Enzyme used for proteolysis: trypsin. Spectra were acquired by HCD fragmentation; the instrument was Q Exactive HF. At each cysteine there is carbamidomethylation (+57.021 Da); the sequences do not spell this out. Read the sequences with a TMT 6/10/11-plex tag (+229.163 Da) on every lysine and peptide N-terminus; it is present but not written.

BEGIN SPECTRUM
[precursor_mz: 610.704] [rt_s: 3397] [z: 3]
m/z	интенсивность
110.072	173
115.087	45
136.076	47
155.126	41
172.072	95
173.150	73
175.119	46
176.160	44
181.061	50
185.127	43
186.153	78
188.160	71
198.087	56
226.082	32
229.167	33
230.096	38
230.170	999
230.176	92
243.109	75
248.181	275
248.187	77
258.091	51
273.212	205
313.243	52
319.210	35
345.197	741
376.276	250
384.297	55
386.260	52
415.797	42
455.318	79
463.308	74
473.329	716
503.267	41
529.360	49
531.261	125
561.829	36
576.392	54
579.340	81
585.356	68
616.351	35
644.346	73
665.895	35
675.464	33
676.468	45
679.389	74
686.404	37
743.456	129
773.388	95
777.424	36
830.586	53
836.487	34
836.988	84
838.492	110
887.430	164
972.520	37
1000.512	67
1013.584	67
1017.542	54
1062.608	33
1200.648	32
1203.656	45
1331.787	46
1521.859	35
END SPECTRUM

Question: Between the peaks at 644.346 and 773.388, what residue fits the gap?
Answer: Spacing 129.042 -> glutamate (E), residue mass 129.043.

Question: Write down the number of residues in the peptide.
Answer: The peptide is 10 residues long.

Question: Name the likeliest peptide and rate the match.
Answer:
1. N(+0.98)GELENIKPK: 99%

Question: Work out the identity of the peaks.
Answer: y1 376.276; y2 473.329; y3 830.586; y3^2 415.797; y5^2 529.360; y9^2 743.456; b1 345.197; b3 531.261; b4 644.346; b5 773.388; b6 887.430; b7 1000.512; b8^2 679.389; y2-18 455.318; a3 503.267; a4 616.351; a7 972.520; intact tag 230.170

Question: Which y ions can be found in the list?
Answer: y1, y2, y3, y5 and y9.

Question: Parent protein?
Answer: Platelet-activating factor acetylhydrolase IB subunit alpha2 (PAFAH1B2, P68402), residues 87 to 96.

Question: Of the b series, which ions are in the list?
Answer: b1, b3, b4, b5, b6, b7 and b8.

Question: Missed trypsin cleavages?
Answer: None present.